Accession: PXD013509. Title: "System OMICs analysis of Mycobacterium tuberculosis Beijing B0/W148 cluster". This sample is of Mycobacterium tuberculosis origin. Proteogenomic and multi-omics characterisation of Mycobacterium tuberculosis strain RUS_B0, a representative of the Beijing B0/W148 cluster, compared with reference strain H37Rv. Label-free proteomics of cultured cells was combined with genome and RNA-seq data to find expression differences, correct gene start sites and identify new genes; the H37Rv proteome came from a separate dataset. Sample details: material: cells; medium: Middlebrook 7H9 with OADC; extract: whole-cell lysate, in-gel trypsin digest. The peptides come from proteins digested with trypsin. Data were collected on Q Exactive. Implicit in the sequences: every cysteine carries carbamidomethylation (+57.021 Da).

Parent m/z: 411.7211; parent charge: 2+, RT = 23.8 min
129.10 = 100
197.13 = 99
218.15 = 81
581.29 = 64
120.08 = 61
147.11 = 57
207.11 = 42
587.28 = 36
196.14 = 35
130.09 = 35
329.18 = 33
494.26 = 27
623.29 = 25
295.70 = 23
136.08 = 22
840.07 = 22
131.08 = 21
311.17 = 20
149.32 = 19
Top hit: QLSFEAK - 98%
Modifications: none; Monoisotopic mass: 821.4283 Da; Mass error: -0.8 ppm; Matched intensity: 63%; Protein match: Cytochrome bc1 complex cytochrome c subunit (qcrC, P9WP35); Position in protein: 222-228; Taxon: Mycobacterium tuberculosis; Neutral mass: 821.428 Da
Peaks accounted for: [(147.11, "y1"), (218.15, "y2"), (494.26, "y4"), (581.29, "y5"), (329.18, "b3"), (129.10, "y1-H2O"), (130.09, "y1-NH3"), (311.17, "b3-H2O"), (587.28, "b5-H2O"), (120.08, "Imm-F")]